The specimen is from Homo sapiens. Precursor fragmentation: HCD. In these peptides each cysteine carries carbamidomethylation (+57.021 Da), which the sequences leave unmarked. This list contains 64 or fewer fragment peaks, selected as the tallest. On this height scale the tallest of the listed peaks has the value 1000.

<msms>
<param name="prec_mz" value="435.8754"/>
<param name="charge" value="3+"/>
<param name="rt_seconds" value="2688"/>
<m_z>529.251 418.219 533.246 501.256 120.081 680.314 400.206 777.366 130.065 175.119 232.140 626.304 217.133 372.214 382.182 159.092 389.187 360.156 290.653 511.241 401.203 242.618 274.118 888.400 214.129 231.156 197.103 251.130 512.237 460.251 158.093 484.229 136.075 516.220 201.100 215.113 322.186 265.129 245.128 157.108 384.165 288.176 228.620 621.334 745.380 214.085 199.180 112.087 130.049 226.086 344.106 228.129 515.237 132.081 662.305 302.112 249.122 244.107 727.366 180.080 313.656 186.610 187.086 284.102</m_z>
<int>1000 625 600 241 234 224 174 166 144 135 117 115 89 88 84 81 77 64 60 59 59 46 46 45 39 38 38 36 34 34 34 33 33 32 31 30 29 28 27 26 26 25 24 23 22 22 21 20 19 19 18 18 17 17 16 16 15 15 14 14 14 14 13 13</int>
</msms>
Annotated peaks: 175.119 y1 +R, 232.140 y2 +G, 418.219 y3 +W, 533.246 y4 +D, 680.314 y5 +F, 777.366 y6 +P, 389.187 y6++, 214.129 b2 +RG, 400.206 b3 +W, 529.251 b4 +E, 265.129 b4++, 626.304 b5 +P, 313.656 b5++, 888.400 b7 +FD, 157.108 y1-H2O, 158.093 y1-NH3, 215.113 y2-NH3, 201.100 y3-NH3++, 515.237 y4-H2O, 516.220 y4-NH3, 662.305 y5-H2O, 197.103 b2-NH3, 511.241 b4-H2O, 372.214 a3, 501.256 a4, 217.133 internal PF-CO, 244.107 internal GW, 245.128 internal PF, 274.118 internal DW-CO, 302.112 internal DW, 360.156 internal PFD, 112.087 imm. R-NH3, 120.081 imm. F, 159.092 imm. W
Putative IDs:
1. RGWEPFDWGR [confident]
Molecular formula: C61H80N18O15 | Calculated mass: 1304.6051 Da | Precursor error: -0.5 ppm | Matched intensity: 82% | Protein match: Fanconi anemia group E protein (FANCE, Q9HB96) | Protein's organism: Homo sapiens | Measured neutral mass: 1304.604 Da | Residues the ladder does not order: R1-G2